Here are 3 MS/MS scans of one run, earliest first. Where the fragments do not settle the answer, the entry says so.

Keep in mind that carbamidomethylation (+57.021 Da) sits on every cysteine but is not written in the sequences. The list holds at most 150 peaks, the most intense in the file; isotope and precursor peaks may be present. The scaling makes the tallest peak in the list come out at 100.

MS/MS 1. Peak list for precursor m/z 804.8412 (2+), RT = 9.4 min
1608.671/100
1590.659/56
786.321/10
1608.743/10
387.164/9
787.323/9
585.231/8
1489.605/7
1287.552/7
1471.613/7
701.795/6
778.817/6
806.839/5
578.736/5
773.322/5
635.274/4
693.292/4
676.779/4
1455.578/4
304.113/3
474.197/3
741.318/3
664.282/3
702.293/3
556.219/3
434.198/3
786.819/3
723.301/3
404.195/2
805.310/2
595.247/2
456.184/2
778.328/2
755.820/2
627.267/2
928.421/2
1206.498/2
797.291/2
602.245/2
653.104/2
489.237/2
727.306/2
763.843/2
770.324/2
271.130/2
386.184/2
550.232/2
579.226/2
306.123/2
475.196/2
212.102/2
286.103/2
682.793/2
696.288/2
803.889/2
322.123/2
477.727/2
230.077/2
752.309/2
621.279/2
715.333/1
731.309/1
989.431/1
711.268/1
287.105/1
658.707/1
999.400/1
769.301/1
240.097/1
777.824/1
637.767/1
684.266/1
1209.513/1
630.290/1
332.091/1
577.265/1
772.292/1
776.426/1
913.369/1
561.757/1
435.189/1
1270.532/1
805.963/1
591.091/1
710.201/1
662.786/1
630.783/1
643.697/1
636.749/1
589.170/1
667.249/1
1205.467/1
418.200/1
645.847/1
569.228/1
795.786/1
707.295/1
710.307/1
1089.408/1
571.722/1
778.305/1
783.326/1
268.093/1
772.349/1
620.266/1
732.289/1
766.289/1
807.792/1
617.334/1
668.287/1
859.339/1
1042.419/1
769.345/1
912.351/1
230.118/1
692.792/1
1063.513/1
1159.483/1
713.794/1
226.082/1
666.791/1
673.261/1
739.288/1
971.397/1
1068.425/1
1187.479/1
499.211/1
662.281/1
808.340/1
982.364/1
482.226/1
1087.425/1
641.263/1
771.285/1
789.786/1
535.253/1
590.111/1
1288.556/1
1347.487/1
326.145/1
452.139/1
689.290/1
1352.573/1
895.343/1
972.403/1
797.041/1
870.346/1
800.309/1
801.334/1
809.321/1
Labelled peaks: none made
Candidate: no reliable match

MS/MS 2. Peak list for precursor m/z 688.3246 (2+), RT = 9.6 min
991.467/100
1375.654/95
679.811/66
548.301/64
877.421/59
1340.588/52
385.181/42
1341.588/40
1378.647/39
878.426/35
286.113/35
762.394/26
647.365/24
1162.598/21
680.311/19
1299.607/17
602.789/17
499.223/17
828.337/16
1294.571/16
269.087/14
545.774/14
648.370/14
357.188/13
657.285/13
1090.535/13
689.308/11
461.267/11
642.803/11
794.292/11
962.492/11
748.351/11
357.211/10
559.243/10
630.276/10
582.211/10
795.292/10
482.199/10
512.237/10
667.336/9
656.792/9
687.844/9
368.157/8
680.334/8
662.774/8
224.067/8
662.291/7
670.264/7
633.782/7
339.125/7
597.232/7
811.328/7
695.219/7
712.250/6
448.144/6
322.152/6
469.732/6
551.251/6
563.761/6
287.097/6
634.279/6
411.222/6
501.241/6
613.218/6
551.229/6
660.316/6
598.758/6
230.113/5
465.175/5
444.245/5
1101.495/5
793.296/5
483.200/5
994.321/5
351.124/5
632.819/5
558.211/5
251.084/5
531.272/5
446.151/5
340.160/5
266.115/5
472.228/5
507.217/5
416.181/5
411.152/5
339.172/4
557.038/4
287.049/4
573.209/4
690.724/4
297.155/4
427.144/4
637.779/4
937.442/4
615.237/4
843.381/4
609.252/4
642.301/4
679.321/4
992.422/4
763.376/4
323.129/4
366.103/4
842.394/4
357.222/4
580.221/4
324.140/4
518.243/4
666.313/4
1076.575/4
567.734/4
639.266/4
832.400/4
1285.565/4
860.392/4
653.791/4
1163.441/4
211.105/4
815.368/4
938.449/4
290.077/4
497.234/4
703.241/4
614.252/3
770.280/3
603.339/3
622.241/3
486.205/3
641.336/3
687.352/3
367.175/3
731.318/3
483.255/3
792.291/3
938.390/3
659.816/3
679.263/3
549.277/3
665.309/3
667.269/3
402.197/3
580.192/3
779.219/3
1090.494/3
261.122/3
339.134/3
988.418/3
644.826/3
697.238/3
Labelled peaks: none made
Candidate: no peptide assigned

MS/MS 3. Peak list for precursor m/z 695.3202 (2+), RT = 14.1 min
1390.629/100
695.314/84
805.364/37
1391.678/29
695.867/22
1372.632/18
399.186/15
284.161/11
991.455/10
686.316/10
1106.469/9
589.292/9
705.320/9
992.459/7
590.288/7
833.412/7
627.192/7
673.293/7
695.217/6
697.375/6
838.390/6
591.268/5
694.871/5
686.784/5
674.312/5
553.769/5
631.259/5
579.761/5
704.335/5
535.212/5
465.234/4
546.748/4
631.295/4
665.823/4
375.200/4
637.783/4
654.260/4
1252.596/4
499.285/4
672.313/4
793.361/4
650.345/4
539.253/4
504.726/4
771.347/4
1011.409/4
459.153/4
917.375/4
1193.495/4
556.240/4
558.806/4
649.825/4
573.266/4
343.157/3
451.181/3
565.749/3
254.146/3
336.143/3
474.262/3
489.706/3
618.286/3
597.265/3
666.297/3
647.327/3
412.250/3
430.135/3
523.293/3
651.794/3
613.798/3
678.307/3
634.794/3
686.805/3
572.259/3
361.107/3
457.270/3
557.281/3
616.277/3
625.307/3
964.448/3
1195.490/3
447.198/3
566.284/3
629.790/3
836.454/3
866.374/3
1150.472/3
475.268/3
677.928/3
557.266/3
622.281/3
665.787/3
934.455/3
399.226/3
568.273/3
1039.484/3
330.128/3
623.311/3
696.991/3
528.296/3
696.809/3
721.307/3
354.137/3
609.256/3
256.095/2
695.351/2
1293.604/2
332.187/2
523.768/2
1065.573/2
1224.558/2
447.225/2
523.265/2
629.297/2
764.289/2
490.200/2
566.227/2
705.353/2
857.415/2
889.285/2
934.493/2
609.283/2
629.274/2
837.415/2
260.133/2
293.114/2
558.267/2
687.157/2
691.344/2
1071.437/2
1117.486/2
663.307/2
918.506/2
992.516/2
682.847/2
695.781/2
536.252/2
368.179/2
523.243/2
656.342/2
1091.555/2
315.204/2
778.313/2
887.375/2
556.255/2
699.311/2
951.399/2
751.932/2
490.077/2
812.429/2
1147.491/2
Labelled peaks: none made
Candidate: none found

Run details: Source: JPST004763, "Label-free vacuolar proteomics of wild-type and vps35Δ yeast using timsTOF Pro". Species sampled: Saccharomyces cerevisiae. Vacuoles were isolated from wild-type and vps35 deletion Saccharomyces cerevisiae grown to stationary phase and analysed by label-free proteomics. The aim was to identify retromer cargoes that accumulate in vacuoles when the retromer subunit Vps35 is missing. Isolated vacuoles digested with the iST kit; label-free DDA-PASEF on a timsTOF Pro; searched against UniProt yeast with PEAKS Studio X at 1% FDR. Sample details: strain: BY4741; material: isolated vacuoles; genotype: vps35 deletion; time: stationary phase. The protease here was trypsin. Note that the instrument was timsTOF Pro.